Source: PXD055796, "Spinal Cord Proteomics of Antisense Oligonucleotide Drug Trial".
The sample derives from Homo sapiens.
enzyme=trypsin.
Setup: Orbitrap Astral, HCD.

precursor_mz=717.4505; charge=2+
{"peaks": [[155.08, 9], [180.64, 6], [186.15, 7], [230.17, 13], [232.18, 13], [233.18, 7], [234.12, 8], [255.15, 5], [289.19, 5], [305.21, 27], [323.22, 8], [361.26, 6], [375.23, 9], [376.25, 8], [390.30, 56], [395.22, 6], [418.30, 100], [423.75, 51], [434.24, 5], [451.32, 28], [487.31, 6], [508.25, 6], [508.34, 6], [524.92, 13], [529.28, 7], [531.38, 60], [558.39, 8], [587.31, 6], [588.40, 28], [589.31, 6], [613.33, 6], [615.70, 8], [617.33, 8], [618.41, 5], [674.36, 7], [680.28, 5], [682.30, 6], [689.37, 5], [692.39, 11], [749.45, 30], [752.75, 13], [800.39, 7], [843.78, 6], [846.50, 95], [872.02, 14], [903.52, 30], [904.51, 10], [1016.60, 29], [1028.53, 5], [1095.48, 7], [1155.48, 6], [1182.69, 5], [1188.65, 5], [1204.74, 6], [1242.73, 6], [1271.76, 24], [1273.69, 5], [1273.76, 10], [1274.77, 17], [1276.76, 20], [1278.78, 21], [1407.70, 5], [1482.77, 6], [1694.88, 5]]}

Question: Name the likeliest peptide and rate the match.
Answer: [TMTpro]-ILGPPGSGK[TMTpro]
Probability: 0.99

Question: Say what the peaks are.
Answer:
mz,ion
451.32,y1
508.34,y2
749.45,y5
375.23,y5++
846.50,y6
423.75,y6++
903.52,y7
1016.60,y8
418.30,b1
531.38,b2
588.40,b3
390.30,a1
155.08,int(GP)
305.21,cleaved tag

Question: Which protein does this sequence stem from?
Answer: Adenylate kinase 4, mitochondrial (AK4, P27144), residues 10 to 18.

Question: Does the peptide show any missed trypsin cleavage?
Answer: No missed sites.